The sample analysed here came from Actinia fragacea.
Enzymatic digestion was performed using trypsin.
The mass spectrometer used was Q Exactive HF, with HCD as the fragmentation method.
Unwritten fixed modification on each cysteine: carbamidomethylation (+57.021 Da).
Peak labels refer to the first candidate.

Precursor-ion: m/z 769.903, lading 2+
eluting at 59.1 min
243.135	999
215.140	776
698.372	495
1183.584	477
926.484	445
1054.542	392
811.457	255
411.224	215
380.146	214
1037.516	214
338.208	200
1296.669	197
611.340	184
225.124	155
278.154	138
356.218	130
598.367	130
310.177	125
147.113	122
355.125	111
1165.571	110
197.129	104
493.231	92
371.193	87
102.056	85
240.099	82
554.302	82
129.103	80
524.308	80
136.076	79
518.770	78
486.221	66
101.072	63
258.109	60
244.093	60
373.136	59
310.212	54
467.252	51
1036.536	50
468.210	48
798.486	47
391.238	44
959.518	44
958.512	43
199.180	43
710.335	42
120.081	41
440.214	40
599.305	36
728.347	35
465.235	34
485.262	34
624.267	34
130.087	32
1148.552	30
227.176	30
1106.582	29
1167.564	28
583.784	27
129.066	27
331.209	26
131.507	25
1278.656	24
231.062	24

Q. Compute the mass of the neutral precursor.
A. The expression (m/z − 1.00728) × 2 evaluates to 1537.791 Da.

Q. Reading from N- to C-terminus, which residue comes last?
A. Lysine, symbol K.

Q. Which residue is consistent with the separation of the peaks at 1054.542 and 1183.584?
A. The gap comes to 129.042. The residue that fits is glutamate (E), residue mass 129.043.

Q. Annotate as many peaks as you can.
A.
101.07 → imm Q
102.06 → a1
129.10 → y1-H2O
130.09 → y1-NH3
136.08 → imm Y
147.11 → y1
199.18 → internal LL-CO
215.14 → a2
225.12 → b2-H2O
227.18 → internal LL
240.10 → internal EQ-H2O
243.14 → b2
244.09 → internal QD
258.11 → internal EQ
310.18 → y2
338.21 → b3-H2O
355.13 → internal EQD-H2O
356.22 → b3
371.19 → internal LEQ
373.14 → internal EQD
411.22 → y3
465.24 → internal SLTY
467.25 → b4-H2O
485.26 → b4
486.22 → internal LEQD
518.77 → y9-H2O++
524.31 → y4
583.78 → y10-NH3++
611.34 → y5
698.37 → y6
710.34 → b6-H2O
728.35 → b6
811.46 → y7
926.48 → y8
1036.54 → y9-H2O
1037.52 → y9-NH3
1054.54 → y9
1165.57 → y10-H2O
1183.58 → y10
1278.66 → y11-H2O
1296.67 → y11

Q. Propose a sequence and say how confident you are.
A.
1. ELLEQDISSLTYK (confidence 0.99)

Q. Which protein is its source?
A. Major antigen-like (LOC116302483, A0A6P8IMP2, Actinia tenebrosa), residues 1077 to 1089.

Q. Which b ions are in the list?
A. b2, b3, b4 and b6.

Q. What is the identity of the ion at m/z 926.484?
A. mz=926.484; ion=y8; description=the last 8 residues (DISSLTYK), charge 1+

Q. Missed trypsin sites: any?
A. No, none.